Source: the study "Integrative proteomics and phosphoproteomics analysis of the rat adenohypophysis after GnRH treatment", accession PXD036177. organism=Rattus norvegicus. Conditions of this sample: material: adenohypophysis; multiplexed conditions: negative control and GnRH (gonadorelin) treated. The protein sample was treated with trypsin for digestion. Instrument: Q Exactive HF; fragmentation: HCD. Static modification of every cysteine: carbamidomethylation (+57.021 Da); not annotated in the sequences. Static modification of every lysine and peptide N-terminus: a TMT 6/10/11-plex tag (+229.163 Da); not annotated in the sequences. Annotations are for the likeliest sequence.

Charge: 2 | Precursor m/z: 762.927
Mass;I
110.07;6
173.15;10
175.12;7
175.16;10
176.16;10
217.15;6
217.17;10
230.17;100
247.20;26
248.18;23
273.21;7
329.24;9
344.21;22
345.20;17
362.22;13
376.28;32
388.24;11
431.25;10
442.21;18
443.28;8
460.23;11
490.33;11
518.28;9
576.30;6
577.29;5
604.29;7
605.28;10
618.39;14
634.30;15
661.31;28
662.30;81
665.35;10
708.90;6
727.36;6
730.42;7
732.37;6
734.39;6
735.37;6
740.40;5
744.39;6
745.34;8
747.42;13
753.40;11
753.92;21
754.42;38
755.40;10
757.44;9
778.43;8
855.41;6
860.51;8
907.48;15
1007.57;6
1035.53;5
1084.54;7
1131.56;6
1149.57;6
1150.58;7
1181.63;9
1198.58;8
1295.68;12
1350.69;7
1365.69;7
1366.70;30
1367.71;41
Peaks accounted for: 376.28 y1 +K, 490.33 y2 +N, 618.39 y3 +Q, 747.42 y4 +E, 860.51 y5 +L, 1007.57 y6 +F, 1181.63 y8 +SS, 344.21 b1 +N, 431.25 b2 +S, 518.28 b3 +S, 665.35 b4 +F, 778.43 b5 +L, 907.48 b6 +E, 1035.53 b7 +Q, 1149.57 b8 +N, 1131.56 b8-18, 753.92 parent-18^2, 754.42 parent-17^2, 230.17 whole tag, 1150.58 b8+i
Candidates, best first:
1) NSSFLEQNK (prob. 99%)
Calculated monoisotopic mass: 1523.8350 Da | Matched intensity: 39% | Bonds covered: 8 of 8 | Source protein: Microtubule-associated protein (Map4, A0A8I5ZRQ1) | Measured neutral mass: 1523.839 Da